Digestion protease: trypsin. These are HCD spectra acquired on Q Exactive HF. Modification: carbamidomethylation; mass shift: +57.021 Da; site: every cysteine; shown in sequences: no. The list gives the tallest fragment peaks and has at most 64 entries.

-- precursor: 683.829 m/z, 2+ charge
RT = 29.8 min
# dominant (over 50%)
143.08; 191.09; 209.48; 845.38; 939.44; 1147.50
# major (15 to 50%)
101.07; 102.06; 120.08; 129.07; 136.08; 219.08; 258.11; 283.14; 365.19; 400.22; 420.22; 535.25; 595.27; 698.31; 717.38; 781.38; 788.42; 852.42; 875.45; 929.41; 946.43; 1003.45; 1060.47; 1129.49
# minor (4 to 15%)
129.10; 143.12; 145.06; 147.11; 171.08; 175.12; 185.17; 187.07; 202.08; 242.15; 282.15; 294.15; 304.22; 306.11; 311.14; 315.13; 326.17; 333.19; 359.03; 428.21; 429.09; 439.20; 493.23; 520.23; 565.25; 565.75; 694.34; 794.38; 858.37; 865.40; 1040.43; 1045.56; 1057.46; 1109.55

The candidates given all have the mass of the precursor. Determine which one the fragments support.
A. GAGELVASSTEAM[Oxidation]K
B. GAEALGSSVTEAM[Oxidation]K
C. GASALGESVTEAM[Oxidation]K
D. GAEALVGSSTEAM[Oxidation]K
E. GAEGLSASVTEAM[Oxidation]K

The answer is E. Tally of matched b and y ions: 8 for A, 9 for B, 8 for C, 7 for D and 13 for E.

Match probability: 0.99
Matched peaks: y9 939.44, a2 101.07, b2 129.07, y8 852.42, y9-CH4SO 875.45, y7 781.38, a5 400.22, y5 595.27, b3 258.11, y3 365.19, imm(E) 102.06, y7-CH4SO 717.38, y8-CH4SO 788.42, y2 294.15, y6 694.34, b4 315.13, y1-H2O 129.10, y11 1109.55, y11-CH4SO 1045.56, b5 428.21, y1 147.11
Another precursor seems to contribute: SMSGGTFYDSGTR, charge 2, m/z 683.29; its peaks: y1 175.12, b2 219.08, b3 306.11, y3 333.19, y4 420.22, y5 535.25, y6 698.31, y7 845.38, y8 946.43, y9 1003.45, y10 1060.47, y11 1147.50